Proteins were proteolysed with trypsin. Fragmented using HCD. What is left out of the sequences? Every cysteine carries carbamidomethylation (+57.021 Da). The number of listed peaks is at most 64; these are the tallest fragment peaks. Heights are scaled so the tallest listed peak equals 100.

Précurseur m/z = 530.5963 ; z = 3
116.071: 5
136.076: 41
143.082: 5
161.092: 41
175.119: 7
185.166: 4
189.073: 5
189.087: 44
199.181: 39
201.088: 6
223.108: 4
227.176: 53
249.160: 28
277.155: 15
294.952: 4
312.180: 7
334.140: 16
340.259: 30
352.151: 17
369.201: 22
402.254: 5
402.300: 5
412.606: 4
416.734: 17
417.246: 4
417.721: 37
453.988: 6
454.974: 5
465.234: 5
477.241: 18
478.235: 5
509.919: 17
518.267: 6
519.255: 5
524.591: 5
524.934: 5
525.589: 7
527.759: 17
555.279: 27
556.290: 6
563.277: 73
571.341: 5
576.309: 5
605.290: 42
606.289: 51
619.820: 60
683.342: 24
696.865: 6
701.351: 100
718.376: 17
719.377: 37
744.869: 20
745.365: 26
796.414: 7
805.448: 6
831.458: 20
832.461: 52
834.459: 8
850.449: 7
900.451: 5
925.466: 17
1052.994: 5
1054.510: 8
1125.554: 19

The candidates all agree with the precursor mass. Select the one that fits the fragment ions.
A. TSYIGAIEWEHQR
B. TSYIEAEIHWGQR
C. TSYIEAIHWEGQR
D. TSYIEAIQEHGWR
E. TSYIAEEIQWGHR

Option E.

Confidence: 0.99
Peaks accounted for: immonium Y 136.076, a2 161.092, y1 175.119, b2 189.087, int. AE 201.088, int. YI-CO 249.160, int. YI 277.155, y2 312.180, b3-H2O 334.140, b3 352.151, y3 369.201, b4 465.234, b5-H2O 518.267, precursor-H2O^3 524.591, y8^2 527.759, y4 555.279, y9^2 563.277, y10^2 619.820, y5 683.342, y11^2 701.351, y12^2 744.869, y12^2+i 745.365, y7 925.466, y8 1054.510, y9 1125.554